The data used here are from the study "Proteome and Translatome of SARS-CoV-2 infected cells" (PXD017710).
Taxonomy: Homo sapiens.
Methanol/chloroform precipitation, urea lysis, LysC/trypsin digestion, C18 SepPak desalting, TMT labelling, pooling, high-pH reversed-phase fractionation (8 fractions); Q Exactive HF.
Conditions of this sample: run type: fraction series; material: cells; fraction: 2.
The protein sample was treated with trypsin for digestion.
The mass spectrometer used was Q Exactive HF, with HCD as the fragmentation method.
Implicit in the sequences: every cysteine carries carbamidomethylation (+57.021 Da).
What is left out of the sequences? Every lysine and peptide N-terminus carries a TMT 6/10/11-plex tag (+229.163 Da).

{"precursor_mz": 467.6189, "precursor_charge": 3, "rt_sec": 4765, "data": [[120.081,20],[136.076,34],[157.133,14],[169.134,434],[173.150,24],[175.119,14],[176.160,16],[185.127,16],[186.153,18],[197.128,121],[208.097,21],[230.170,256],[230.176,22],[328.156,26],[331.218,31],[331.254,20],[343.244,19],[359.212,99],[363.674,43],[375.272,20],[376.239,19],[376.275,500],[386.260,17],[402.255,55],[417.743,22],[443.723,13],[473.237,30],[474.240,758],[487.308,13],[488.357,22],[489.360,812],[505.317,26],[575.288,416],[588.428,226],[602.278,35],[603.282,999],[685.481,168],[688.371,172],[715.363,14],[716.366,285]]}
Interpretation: EDEIPVLK
Reliability: 99%
Close rivals: n/a
Modified residues: only the fixed ones
Monoisotopic mass: 1399.8328 Da
Precursor mass error: +1.5 ppm
Share of listed intensity explained: 90%
Cleavages seen: 7 of 7
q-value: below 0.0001
Taxon: Homo sapiens
Order not shown by the fragments: none
Annotation: 603.282 b3 | 489.360 y2 | 474.240 b2 | 376.275 y1 | 169.134 internal PV-CO | 575.288 a3 | 716.366 b4 | 230.170 cleaved tag | 588.428 y3 | 688.371 a4 | 685.481 y4 | 197.128 internal PV | 359.212 b1 | 331.218 a1 | 343.244 y4++